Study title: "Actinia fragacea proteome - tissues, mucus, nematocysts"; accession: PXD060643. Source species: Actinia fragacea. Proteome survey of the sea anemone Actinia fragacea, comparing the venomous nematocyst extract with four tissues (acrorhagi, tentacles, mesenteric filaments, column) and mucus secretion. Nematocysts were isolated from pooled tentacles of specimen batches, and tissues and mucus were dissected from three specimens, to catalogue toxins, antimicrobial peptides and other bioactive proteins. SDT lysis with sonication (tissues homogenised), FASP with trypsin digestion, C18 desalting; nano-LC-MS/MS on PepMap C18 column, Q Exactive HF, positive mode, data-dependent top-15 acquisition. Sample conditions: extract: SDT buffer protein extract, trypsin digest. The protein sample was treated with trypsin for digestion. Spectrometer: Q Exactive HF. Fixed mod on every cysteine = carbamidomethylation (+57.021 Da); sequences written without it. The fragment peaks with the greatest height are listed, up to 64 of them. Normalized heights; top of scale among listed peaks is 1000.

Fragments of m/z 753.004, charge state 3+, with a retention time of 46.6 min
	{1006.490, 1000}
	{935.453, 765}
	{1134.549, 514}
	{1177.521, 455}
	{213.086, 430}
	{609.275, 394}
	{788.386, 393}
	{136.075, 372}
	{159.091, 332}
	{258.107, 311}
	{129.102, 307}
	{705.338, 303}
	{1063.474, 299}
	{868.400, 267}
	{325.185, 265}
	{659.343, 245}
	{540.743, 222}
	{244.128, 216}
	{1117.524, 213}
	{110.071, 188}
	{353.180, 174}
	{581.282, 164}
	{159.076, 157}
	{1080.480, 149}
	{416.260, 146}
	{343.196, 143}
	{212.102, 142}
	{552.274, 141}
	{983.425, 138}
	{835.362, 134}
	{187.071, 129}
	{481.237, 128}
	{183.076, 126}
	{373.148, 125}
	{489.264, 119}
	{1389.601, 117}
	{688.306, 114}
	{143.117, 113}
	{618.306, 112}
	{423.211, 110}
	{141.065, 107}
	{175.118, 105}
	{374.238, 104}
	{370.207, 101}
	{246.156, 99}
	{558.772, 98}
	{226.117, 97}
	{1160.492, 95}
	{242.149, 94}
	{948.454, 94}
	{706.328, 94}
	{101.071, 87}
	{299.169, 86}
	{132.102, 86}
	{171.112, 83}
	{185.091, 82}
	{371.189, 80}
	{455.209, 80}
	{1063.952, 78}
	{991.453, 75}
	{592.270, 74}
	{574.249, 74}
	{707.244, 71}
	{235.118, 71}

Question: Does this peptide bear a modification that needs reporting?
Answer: No, none to report.

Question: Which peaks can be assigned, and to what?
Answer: 132.102 -> y1 | 374.238 -> y3 | 489.264 -> y4 | 618.306 -> y5 | 705.338 -> y6 | 868.400 -> y7 | 983.425 -> y8 | 1080.480 -> y9 | 540.743 -> y9++ | 187.071 -> b2 | 373.148 -> b3 | 609.275 -> b5 | 706.328 -> b6 | 835.362 -> b7 | 948.454 -> b8 | 1063.474 -> b9 | 1177.521 -> b10 | 1389.601 -> b12 | 1160.492 -> b10-NH3 | 159.076 -> a2 | 581.282 -> a5 | 423.211 -> int(WVH) | 455.209 -> int(PEID) | 707.244 -> int(PDYSED) | 110.071 -> immonium H | 136.075 -> immonium Y | 159.091 -> immonium W

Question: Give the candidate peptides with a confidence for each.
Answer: GEWVHPEIDNPDYSEDKNL
Certainty: confident

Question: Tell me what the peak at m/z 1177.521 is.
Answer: m/z 1177.521 is labelled b10, which refers to the first 10 residues (GEWVHPEIDN), charge 1+.

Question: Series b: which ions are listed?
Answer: b2, b3, b5, b6, b7, b8, b9, b10 and b12.